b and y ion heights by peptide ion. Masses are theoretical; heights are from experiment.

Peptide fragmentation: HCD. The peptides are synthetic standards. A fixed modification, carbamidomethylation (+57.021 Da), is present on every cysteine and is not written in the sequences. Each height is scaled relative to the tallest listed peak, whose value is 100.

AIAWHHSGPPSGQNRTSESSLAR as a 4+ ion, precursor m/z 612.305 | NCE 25
175.119 (1.9) = y1
185.128 (10.2) = b2
256.166 (2.6) = b3
402.201 (3.1) = b7^2+
430.712 (4.1) = b8^2+
479.238 (5.7) = b9^2+
527.765 (2.8) = b10^2+
529.601 (13.5) = y15^3+
548.608 (1.9) = y16^3+
623.305 (3.6) = y18^3+
668.991 (12.5) = y19^3+
696.660 (2.1) = b20^3+
696.845 (3.9) = y13^2+
716.363 (2.1) = b6
731.018 (17.2) = y20^3+
745.371 (24.4) = y14^2+
754.697 (100.0) = y21^3+
792.391 (2.1) = y22^3+
793.898 (5.0) = y15^2+
822.408 (2.4) = y16^2+
860.416 (6.1) = b8
865.924 (3.3) = y17^2+
934.454 (5.9) = y18^2+

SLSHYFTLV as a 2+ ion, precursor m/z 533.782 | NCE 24
118.086 (64.7) = y1
201.123 (5.6) = b2
231.170 (35.6) = y2
332.218 (3.8) = y3
368.177 (0.9) = b6^2+
418.701 (12.0) = b7^2+
425.214 (3.4) = b4
475.243 (13.9) = b8^2+
588.278 (8.9) = b5
642.350 (0.5) = y5
735.346 (18.6) = b6
836.394 (100.0) = b7
866.441 (9.0) = y7
949.478 (73.8) = b8

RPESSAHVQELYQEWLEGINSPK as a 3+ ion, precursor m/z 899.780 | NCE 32
147.113 (5.7) = y1
244.166 (15.2) = y2
331.198 (6.3) = y3
383.186 (38.0) = b7^2+
432.720 (14.0) = b8^2+
445.241 (13.9) = y4
496.749 (37.0) = b9^2+
558.325 (2.9) = y5
561.270 (100.0) = b10^2+
615.346 (21.1) = y6
617.812 (49.8) = b11^2+
628.305 (21.5) = b6
699.344 (12.8) = b12^2+
744.389 (18.0) = y7
763.373 (13.2) = b13^2+
765.364 (25.6) = b7
827.895 (22.7) = b14^2+
857.473 (19.4) = y8
864.432 (22.6) = b8
920.934 (5.9) = b15^2+
977.476 (4.3) = b16^2+
992.491 (4.4) = b9
1041.998 (3.0) = b17^2+
1043.552 (19.8) = y9
1070.508 (2.4) = b18^2+
1121.533 (8.2) = b10
1172.595 (18.5) = y10
1234.617 (6.4) = b11
1300.653 (11.5) = y11
1397.681 (3.9) = b12
1463.717 (9.6) = y12
1576.801 (4.1) = y13
1705.843 (2.6) = y14
1833.902 (1.7) = y15

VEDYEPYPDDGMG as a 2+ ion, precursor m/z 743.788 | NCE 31
207.080 (10.4) = y2
229.118 (16.0) = b2
264.101 (2.7) = y3
344.145 (28.9) = b3
379.128 (2.6) = y4
494.155 (1.9) = y5
507.209 (9.8) = b4
591.208 (100.0) = y6
636.251 (11.3) = b5
733.304 (6.5) = b6
754.271 (13.0) = y7
851.324 (19.3) = y8
896.367 (9.0) = b7
1280.495 (6.7) = b11

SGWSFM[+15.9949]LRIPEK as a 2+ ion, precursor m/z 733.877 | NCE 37
145.061 (22.9) = b2
147.113 (79.5) = y1
276.155 (27.6) = y2
331.140 (46.8) = b3
373.208 (100.0) = y3
418.172 (24.7) = b4
486.292 (11.8) = y4
642.393 (39.7) = y5
690.361 (6.0) = y11^2+
755.477 (38.0) = y6
902.513 (23.9) = y7
981.461 (25.3) = b8
1049.581 (27.4) = y8
1094.545 (7.8) = b9
1136.613 (42.7) = y9

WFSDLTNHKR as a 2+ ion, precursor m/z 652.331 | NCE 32
175.119 (37.4) = y1
303.214 (9.0) = y2
334.155 (12.3) = b2
384.727 (5.1) = y6^2+
421.187 (2.5) = b3
440.273 (7.7) = y3
442.241 (4.0) = y7^2+
485.757 (22.7) = y8^2+
536.214 (3.7) = b4
554.316 (12.6) = y4
559.291 (23.8) = y9^2+
655.363 (27.1) = y5
768.448 (27.0) = y6
883.474 (21.4) = y7
970.506 (100.0) = y8
1117.575 (24.7) = y9

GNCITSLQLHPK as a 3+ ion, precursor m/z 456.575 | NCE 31
147.113 (34.9) = y1
172.072 (32.9) = b2
244.166 (100.0) = y2
332.102 (17.2) = b3
368.229 (13.6) = y6^2+
381.224 (17.9) = y3
411.745 (14.6) = y7^2+
462.269 (35.3) = y8^2+
494.309 (25.5) = y4
598.826 (11.6) = y10^2+
622.367 (46.6) = y5
735.451 (26.7) = y6
822.483 (33.0) = y7
923.531 (45.7) = y8

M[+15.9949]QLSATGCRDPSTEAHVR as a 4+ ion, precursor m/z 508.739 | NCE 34
175.119 (32.7) = y1
206.127 (24.2) = y3^2+
241.645 (25.2) = y4^2+
274.187 (22.1) = y2
276.101 (37.3) = b2
306.167 (4.6) = y5^2+
356.690 (9.8) = y6^2+
389.185 (18.3) = b3
411.246 (41.2) = y3
443.211 (4.3) = y11^3+
448.733 (23.9) = y8^2+
462.218 (10.1) = y12^3+
476.217 (3.5) = b4
482.283 (69.9) = y4
495.900 (29.0) = y13^3+
506.246 (3.1) = y9^2+
511.231 (3.7) = b9^2+
519.579 (12.1) = y14^3+
548.590 (19.4) = y15^3+
568.745 (4.9) = b10^2+
584.297 (8.2) = y10^2+
586.285 (3.5) = y16^3+
611.326 (46.0) = y5
617.271 (3.8) = b11^2+
648.302 (3.2) = b6
664.312 (14.9) = y11^2+
692.823 (81.1) = y12^2+
712.374 (34.5) = y6
743.347 (100.0) = y13^2+
778.865 (50.8) = y14^2+
799.406 (13.1) = y7
822.381 (73.6) = y15^2+
896.458 (24.3) = y8

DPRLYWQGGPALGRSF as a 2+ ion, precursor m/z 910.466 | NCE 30
166.086 (0.1) = y1
253.118 (0.3) = y2
369.188 (0.1) = b3
466.241 (0.3) = y4
579.325 (0.1) = y5
747.415 (0.2) = y7
804.426 (0.5) = y14^2+
804.436 (0.5) = y8
827.926 (0.1) = b15^2+
831.415 (0.2) = b6
852.952 (100.0) = y15^2+
861.458 (0.5) = y9
989.516 (0.3) = y10
1175.596 (0.4) = y11
1338.659 (0.3) = y12
1451.743 (0.4) = y13

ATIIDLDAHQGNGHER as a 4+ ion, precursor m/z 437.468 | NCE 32
173.092 (25.7) = b2
175.119 (21.6) = y1
249.625 (2.1) = y4^2+
286.176 (1.6) = b3
304.162 (9.9) = y2
312.146 (6.1) = y8^3+
335.825 (4.4) = y9^3+
374.167 (1.7) = y10^3+
399.186 (3.7) = y7^2+
411.862 (5.1) = y11^3+
441.220 (2.8) = y3
450.204 (13.3) = y12^3+
467.716 (43.0) = y8^2+
498.242 (8.6) = y4
503.234 (34.3) = y9^2+
560.748 (49.5) = y10^2+
612.285 (6.8) = y5
617.290 (43.3) = y11^2+
669.306 (55.8) = y6
674.803 (100.0) = y12^2+
731.345 (26.6) = y13^2+
797.365 (54.6) = y7
934.424 (18.0) = y8
1005.461 (5.7) = y9
1120.488 (5.8) = y10
1135.574 (1.6) = b11

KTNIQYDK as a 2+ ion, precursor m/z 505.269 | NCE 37
147.113 (100.0) = y1
262.140 (22.3) = y2
425.203 (54.0) = y3
553.262 (25.0) = y4
666.346 (18.6) = y5
780.389 (23.3) = y6
863.426 (15.6) = b7
881.436 (51.8) = y7

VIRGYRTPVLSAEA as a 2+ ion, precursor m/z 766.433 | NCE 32
213.160 (12.7) = b2
219.098 (6.0) = y2
369.261 (28.4) = b3
490.251 (8.7) = y5
521.811 (11.4) = b9^2+
578.353 (12.6) = b10^2+
621.870 (16.8) = b11^2+
657.388 (21.8) = b12^2+
660.357 (13.8) = y12^2+
686.372 (13.2) = y7
721.909 (100.0) = b13^2+
1163.605 (29.7) = y11

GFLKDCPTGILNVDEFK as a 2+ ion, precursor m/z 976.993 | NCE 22
147.113 (15.0) = y1
205.097 (15.9) = b2
294.181 (70.9) = y2
318.181 (31.0) = b3
423.224 (66.9) = y3
446.276 (20.2) = b4
538.251 (52.1) = y4
561.303 (99.5) = b5
637.319 (22.7) = y5
721.334 (100.0) = b6
751.362 (47.2) = y6
765.885 (2.7) = b14^2+
818.406 (92.9) = y14^2+
830.406 (10.0) = b15^2+
864.446 (64.1) = y7
874.948 (72.3) = y15^2+
903.940 (17.0) = b16^2+
919.434 (18.5) = b8
948.482 (7.3) = y16^2+
1034.552 (22.1) = y9
1089.540 (42.1) = b10
1135.599 (8.8) = y10
1202.624 (26.1) = b11
1232.652 (89.6) = y11
1316.667 (7.2) = b12
1392.683 (52.8) = y12
1415.735 (18.6) = b13
1507.710 (58.1) = y13
1530.762 (26.8) = b14
1635.805 (8.5) = y14
1659.805 (20.3) = b15
1806.873 (5.5) = b16